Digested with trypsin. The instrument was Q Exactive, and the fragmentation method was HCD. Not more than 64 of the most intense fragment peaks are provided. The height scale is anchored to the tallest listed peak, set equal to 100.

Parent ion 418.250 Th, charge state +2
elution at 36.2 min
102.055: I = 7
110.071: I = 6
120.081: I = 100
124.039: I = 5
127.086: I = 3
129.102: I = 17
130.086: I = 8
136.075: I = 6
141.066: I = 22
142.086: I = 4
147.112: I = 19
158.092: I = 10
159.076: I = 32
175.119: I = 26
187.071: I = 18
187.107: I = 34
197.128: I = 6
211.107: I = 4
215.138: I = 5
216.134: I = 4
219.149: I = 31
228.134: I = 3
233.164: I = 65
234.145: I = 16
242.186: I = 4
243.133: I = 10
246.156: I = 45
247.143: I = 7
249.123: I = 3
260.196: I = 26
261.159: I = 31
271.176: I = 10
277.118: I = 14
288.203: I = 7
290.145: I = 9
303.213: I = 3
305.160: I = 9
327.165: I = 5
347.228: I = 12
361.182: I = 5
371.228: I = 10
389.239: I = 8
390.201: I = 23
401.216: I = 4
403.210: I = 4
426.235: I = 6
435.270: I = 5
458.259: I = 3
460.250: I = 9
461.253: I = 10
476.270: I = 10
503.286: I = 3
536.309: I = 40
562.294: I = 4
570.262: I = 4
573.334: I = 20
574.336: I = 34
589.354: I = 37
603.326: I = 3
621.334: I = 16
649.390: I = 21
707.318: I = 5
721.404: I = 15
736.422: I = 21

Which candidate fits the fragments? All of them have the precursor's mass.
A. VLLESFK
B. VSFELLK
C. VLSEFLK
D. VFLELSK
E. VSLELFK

(D)

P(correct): 0.99
Peaks accounted for: {"102.055": "Imm-E", "120.081": "Imm-F", "129.102": "y1-H2O", "130.086": "y1-NH3", "147.112": "y1", "216.134": "y2-H2O", "219.149": "a2", "234.145": "y2", "247.143": "b2", "347.228": "y3", "390.201": "int. FLE", "458.259": "y4-H2O", "476.270": "y4", "503.286": "int. FLEL", "589.354": "y5", "736.422": "y6"}